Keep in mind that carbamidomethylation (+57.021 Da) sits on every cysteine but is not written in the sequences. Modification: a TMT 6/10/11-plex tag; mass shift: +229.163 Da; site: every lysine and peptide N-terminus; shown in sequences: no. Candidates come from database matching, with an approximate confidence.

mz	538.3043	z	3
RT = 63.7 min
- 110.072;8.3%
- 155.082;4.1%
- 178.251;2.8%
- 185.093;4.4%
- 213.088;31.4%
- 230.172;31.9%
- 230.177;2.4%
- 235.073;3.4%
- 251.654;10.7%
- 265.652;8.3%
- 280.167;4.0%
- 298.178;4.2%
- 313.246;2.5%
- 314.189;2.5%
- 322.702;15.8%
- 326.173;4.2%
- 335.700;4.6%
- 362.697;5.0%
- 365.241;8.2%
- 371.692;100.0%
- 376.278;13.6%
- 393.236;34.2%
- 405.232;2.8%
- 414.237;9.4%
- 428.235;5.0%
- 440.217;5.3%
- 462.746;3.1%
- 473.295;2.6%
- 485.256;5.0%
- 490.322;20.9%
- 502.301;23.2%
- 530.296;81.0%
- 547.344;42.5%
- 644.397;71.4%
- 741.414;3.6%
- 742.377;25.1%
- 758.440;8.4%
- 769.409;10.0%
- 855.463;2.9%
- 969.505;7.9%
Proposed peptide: YHPDINPGNK (confidence 0.99)
Modified residues: only the fixed ones; Formula: C67[13C]8H115N17[15N]2O20; Calculated mass: 1611.8775 Da; Precursor error: +8.4 ppm; Matched intensity: 90%; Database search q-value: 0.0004; Organism: Desulfitobacterium hafniense; Measured neutral mass: 1611.891 Da
Fragment assignments: 376.28 (y1); 490.32 (y2); 547.34 (y3); 644.40 (y4); 322.70 (y4²⁺); 758.44 (y5); 393.24 (b1); 530.30 (b2); 265.65 (b2²⁺); 742.38 (b4); 371.69 (b4²⁺); 855.46 (b5); 428.24 (b5²⁺); 969.51 (b6); 485.26 (b6²⁺); 473.30 (y2-NH3); 314.19 (y4-NH3²⁺); 741.41 (y5-NH3); 365.24 (a1); 502.30 (a2); 155.08 (internal PG); 185.09 (internal PD-CO); 213.09 (internal PD); 326.17 (internal PDI); 440.22 (internal PDIN); 110.07 (immonium H); 230.17 (tag ion)

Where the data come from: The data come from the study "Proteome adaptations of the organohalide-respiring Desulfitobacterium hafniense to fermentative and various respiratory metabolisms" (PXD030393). Species: Desulfitobacterium hafniense DCB-2. Experimental condition: strain: DCB-2; material: cells; extract: OFF-Gel peptide fraction; fraction: 09. Enzymatic digestion was performed using trypsin. Mass spectrometer: Orbitrap Fusion Lumos. Fragmentation method: HCD.